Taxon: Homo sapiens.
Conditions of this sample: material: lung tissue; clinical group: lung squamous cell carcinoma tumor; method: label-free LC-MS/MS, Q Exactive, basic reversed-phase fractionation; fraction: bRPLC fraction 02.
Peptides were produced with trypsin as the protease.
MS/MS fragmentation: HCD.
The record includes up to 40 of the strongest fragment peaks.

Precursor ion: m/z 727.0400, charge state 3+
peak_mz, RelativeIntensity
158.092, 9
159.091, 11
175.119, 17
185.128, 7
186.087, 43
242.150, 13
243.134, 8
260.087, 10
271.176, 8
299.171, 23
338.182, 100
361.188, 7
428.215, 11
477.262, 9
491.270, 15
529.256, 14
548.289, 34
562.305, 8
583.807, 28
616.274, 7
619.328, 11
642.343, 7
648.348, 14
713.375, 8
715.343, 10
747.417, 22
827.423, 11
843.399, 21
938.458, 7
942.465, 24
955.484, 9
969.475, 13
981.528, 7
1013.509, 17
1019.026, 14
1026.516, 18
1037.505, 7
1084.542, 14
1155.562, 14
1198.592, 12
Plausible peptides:
1. (+43.01)-VVSYRVPHNAAVQVYDYR (near certain, 99%)
Molecular formula: C98H147N29O28 | Calculated mass: 2178.0970 Da | Intensity explained: 73% | Protein's organism: Homo sapiens | Order not shown by the fragments: S3-R5, P7-H8, Y15-D16
Marked peaks: 158.092 [y1-NH3], 175.119 [y1], 186.087 [int NA], 242.150 [b2], 299.171 [int AVQ], 338.182 [y2], 491.270 [b8++], 548.289 [b9++], 583.807 [b10++], 616.274 [y4], 619.328 [b11++], 648.348 [b5], 715.343 [y5], 747.417 [b6], 843.399 [y6], 942.465 [y7], 969.475 [y16++], 981.528 [b8], 1013.509 [y8], 1019.026 [y17++], 1084.542 [y9], 1198.592 [y10]